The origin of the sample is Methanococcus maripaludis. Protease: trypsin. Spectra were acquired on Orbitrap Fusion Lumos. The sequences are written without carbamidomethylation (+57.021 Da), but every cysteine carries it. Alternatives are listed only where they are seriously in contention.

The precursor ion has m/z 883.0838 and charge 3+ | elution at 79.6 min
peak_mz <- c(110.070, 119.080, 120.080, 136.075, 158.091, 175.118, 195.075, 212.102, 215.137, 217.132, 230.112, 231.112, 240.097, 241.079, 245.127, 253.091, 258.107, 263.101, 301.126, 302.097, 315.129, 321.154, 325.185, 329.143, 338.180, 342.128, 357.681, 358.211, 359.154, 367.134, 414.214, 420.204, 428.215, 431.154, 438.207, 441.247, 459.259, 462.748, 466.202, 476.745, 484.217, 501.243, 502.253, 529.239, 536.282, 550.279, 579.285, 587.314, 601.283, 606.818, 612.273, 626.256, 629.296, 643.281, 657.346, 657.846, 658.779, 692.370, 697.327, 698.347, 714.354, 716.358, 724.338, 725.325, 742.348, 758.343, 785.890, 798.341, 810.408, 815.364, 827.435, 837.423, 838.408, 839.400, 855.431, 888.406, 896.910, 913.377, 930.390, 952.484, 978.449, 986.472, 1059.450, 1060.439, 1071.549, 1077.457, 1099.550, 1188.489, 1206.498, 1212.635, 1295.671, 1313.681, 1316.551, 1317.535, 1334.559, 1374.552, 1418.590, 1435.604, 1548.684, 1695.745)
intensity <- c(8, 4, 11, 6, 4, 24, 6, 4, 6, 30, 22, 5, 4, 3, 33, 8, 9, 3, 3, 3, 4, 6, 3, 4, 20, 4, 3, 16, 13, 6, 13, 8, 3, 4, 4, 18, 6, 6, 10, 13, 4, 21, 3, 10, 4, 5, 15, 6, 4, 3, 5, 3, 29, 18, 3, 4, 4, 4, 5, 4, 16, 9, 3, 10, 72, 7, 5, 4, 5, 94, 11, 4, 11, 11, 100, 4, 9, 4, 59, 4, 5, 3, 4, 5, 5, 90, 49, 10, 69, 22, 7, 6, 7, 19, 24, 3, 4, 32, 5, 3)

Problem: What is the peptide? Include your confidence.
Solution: LYHDNVLPFLTQEFDGEQYYR
Reliability: very strong

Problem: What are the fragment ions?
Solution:
110.07: imm H
120.08: imm F
136.08: imm Y
158.09: y1-NH3
175.12: y1
212.10: internal TQ-H2O
215.14: internal LT
217.13: internal PF-CO
230.11: internal TQ
240.10: internal QE-H2O
245.13: internal PF
253.09: internal HD
258.11: internal QE
263.10: internal FD
301.13: internal YH
302.10: internal DGE
315.13: internal GEQ
321.15: y2-NH3
329.14: internal DNV
338.18: y2
358.21: internal LPF
359.15: internal TQE
367.13: internal HDN
414.21: b3
428.22: b7++
459.26: internal PFLT
466.20: internal HDNV
476.75: b8++
484.22: y3-NH3
501.24: y3
529.24: b4
550.28: b9++
587.31: internal PFLTQ
606.82: b10++
612.27: y4-NH3
626.26: b5-NH3
629.30: y4
643.28: b5
657.35: b11++
657.85: b11++ iso1
658.78: y10-H2O++
714.35: a6
716.36: internal PFLTQE
724.34: b6-H2O
725.33: b6-NH3
742.35: b6
758.34: y5
785.89: b13++
798.34: y6-NH3
815.36: y6
827.44: a7
837.42: b7-H2O
838.41: b7-NH3
855.43: b7
896.91: y14++
930.39: y7
952.48: b8
1059.45: y8-H2O
1060.44: y8-NH3
1077.46: y8
1099.55: b9
1188.49: y9-H2O
1206.50: y9
1212.64: b10
1295.67: b11-H2O
1313.68: b11
1316.55: y10-H2O
1317.54: y10-NH3
1334.56: y10
1418.59: y11-NH3
1435.60: y11
1548.68: y12
1695.75: y13

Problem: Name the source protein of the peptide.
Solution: Ribonucleoside-triphosphate reductase (nrdD, A0A2L1CA64), residues 521 to 541; the same sequence is also encoded elsewhere (other genes: 7).

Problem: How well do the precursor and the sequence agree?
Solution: The error is -3.6 ppm relative to the theoretical m/z of 883.0870.